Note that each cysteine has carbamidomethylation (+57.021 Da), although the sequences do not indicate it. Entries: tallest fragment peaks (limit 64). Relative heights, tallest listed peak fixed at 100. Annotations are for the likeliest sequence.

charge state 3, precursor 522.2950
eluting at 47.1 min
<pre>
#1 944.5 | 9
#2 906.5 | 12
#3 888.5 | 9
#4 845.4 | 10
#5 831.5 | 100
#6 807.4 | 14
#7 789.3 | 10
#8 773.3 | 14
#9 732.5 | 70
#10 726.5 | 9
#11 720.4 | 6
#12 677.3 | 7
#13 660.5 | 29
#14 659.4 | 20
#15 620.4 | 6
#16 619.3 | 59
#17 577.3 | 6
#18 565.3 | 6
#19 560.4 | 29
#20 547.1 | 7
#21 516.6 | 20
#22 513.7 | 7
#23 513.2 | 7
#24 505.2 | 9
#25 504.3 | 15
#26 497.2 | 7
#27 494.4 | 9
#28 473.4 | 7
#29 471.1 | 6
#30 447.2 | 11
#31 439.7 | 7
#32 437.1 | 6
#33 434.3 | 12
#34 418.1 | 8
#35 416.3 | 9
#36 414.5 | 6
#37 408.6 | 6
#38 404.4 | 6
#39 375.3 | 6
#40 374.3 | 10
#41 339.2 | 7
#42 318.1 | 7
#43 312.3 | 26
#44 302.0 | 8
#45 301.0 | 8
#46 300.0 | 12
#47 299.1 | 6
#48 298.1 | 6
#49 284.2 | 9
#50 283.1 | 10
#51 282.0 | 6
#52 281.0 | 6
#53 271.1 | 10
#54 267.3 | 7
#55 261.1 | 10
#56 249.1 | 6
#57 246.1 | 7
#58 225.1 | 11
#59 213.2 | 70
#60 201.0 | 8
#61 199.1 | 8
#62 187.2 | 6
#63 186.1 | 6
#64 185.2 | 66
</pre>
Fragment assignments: 261.1 y2; 374.3 y3; 473.4 y4; 560.4 y5; 659.4 y6; 845.4 y8; 726.5 y14²⁺; 213.2 b2; 437.1 b4; 720.4 b7; 807.4 b8; 404.4 b8²⁺; 906.5 b9; 888.5 b9-H2O; 494.4 b10-H2O²⁺; 185.2 a2; 577.3 a6
Suggested sequence: IVSHPADSVVSVLNK
Confidence: confident
Elemental formula: C69H117N19O22; Calculated mass: 1563.8621 Da; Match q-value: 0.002; Source protein: Solute carrier family 25 member 3 (Slc25a3, Q8VEM8); Position in protein: 274-288; Precursor neutral mass: 1563.863 Da; Specificity: one end was not made by the enzyme; Stretches of unproven order: S3-H4, P5-D7, N14-K15

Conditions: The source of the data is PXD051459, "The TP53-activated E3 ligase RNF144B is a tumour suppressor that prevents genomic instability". Derived from Mus musculus. Experimental condition: material: oncogene-expressing (E1A, HRas G12V) mouse embryonic fibroblasts; genotype: Rnf144b knockdown (shRNA); medium: DMEM with 10% FBS. Proteolytic enzyme: trypsin. Instrument and fragmentation method: Orbitrap Eclipse, HCD. Fragments were measured at unit resolution, so match them within 0.5 m/z.